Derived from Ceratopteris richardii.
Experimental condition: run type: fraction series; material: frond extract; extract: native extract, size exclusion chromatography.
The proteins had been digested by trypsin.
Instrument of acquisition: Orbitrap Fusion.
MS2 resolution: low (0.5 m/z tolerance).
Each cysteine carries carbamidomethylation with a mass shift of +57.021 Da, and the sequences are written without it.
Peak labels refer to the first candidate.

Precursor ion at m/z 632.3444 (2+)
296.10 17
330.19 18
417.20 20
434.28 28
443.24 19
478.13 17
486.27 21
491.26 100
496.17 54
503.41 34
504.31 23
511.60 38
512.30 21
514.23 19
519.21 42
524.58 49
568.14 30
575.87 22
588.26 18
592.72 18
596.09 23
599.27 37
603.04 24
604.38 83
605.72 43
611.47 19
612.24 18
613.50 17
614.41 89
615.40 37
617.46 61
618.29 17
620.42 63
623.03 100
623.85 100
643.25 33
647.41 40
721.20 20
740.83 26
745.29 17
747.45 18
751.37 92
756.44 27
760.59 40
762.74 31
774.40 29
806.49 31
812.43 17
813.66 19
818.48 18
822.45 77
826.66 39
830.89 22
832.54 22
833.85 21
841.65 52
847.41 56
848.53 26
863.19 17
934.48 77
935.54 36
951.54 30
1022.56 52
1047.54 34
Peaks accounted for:
* 330.19 = b3
* 417.20 = b4
* 486.27 = b5-H2O
* 519.21 = y5
* 524.58 = y10²⁺
* 617.46 = b6
* 618.29 = b6 iso1
* 623.03 = precursor-H2O²⁺
* 647.41 = y6
* 745.29 = b7
* 760.59 = y7
* 832.54 = b8
* 847.41 = y8
* 848.53 = y8 iso1
* 934.48 = y9
* 935.54 = y9 iso1
* 1047.54 = y10
Call: TDLSSIQSALTK 99%
PTMs: none
Formula: C53H94N14O21
Calculated mass: 1262.6718 Da
Mass error: +1.9 ppm
Intensity explained: 29%
Bond coverage: 7 of 11
Species: Ceratopteris richardii
Measured neutral mass: 1262.674 Da